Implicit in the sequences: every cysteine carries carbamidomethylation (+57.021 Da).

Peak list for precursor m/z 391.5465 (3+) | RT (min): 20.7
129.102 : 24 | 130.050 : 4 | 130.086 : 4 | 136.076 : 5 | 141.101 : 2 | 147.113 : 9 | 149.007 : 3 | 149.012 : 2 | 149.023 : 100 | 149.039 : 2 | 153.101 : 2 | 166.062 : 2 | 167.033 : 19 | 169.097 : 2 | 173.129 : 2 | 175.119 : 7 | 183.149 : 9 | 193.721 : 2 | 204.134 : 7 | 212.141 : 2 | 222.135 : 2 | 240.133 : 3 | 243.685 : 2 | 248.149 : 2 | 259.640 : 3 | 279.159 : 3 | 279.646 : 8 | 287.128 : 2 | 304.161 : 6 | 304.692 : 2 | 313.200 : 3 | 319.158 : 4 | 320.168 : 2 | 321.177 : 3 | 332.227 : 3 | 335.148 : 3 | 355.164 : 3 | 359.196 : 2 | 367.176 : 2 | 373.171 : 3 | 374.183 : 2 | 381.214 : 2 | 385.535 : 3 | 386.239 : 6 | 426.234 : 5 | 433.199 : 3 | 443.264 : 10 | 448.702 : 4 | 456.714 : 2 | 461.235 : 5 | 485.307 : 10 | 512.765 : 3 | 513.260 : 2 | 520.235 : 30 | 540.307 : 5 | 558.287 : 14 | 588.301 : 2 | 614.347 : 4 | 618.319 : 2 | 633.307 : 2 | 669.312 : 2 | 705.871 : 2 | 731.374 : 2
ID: KSVQPISEER (95%)
Theoretical neutral mass: 1171.6197 Da
Mass error: -1.7 ppm
Explained intensity: 18%
Bonds covered: 6 of 9
Neutral mass: 1171.618 Da
Order not fixed by the main ion series: K1-Q4
Marked peaks: 175.119 -> y1 | 222.135 -> b4 2+ | 304.161 -> y2 | 426.234 -> b4-NH3 | 433.199 -> y3 | 443.264 -> b4 | 520.235 -> y4 | 540.307 -> b5

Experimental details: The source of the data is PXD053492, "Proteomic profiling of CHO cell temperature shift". The biological source of the sample is Cricetulus griseus. Sample details: strain: CHO-K1 (monoclonal antibody producing); material: cells; medium: SFM-II; treatment: temperature shift to 31 °C. Proteins were digested with trypsin. The instrument in this experiment was Orbitrap Eclipse; ions were fragmented by HCD.